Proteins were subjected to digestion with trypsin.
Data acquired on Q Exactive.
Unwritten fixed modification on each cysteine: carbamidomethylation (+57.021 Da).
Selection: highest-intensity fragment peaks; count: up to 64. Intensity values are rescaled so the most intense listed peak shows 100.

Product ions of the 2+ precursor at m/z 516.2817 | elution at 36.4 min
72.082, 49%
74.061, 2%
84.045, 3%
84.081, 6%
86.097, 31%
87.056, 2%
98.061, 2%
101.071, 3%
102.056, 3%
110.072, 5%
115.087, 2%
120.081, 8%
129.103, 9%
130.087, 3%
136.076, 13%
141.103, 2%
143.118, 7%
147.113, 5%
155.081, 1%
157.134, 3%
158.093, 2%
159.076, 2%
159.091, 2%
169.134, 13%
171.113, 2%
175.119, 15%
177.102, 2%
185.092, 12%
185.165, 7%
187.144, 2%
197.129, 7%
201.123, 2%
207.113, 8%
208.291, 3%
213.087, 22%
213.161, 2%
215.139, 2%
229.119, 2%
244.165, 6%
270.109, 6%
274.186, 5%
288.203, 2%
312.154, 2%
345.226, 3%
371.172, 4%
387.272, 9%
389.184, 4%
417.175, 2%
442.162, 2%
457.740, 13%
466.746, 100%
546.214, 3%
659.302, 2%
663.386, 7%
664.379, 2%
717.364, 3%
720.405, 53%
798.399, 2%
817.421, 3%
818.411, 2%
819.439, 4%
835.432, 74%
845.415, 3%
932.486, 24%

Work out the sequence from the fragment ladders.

For precursor m/z 516.2817 and charge 2+: neutral mass 1030.549 Da.

Here is the y series, read from the C-terminus and starting from water plus a proton (19.018):
y1 175.119: +156.101 = R
y2 274.186: +99.067 = V
y3 387.272: +113.086 = L/I
y5 663.386: +276.114 = perhaps E + F (order unknown)
y6 720.405: +57.019 = G
y7 835.432: +115.027 = D
y8 932.486: +97.054 = P
Delta mass, final y ion to intact peptide (MH+): 99.07 = V

The b series is read from the N-terminus and starts from a proton (1.007):
b2 197.129: +196.122 = perhaps P + V (order unknown)
b3 312.154: +115.025 = D

From these steps alone: VPDG[gap 276.114]LVR. L stands for leucine or isoleucine, which have the same mass.

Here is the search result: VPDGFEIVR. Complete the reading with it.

FE accounts for the 276.114 gap (calc. 276.111).
The peptide's calculated mass is 1030.545 Da.

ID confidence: near certain
Matched peaks:
* 175.119 = y1+
* 274.186 = y2+
* 387.272 = y3+
* 663.386 = y5+
* 720.405 = y6+
* 835.432 = y7+
* 932.486 = y8+
* 466.746 = y8++
* 197.129 = b2+
* 312.154 = b3+
* 158.093 = y1-NH3+
* 817.421 = y7-H2O+
* 818.411 = y7-NH3+
* 457.740 = y8-H2O++
* 169.134 = a2+
* 185.092 = internal-PD-CO
* 185.165 = internal-IV-CO
* 213.087 = internal-PD
* 213.161 = internal-IV
* 270.109 = internal-PDG
* 417.175 = internal-PDGF
* 659.302 = internal-PDGFEI
* 72.082 = imm(V)
* 84.045 = imm(E-H2O)
* 86.097 = imm(L/I)
* 102.056 = imm(E)
* 120.081 = imm(F)